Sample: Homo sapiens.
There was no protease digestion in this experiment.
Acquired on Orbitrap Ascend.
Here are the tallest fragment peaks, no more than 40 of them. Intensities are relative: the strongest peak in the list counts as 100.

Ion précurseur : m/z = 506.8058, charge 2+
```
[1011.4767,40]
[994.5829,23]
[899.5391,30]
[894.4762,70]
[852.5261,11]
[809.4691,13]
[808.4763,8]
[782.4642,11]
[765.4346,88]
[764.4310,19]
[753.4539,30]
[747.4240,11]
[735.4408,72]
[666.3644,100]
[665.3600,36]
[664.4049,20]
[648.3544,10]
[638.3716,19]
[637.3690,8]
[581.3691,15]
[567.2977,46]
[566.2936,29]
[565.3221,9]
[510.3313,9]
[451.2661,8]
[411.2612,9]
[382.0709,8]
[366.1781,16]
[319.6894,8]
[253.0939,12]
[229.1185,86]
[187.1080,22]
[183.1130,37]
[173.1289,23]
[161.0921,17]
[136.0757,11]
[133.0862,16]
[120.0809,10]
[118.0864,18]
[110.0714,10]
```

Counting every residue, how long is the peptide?
A total of 11 residues.

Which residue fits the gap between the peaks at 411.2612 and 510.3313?
For a gap of 99.0701, the match is valine (V), with residue mass 99.0684.

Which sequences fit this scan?
SPILVATAVAA [high, 99%]

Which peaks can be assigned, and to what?
- y2, 161.0921
- b4, 411.2612
- b5, 510.3313
- b6, 581.3691
- b7-H2O, 664.4049
- b8-H2O, 735.4408
- b8, 753.4539
- b9, 852.5261

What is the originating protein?
ATP-dependent RNA helicase DDX3X (DDX3X, O00571), residues 492 to 502; it is shared, with other genes numbering 1.

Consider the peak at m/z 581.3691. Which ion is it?
At m/z 581.3691 the ion is b6, which denotes the first 6 residues (SPILVA), charge 1+.

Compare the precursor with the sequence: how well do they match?
Theoretical m/z = 506.8055, thus error = +0.6 ppm.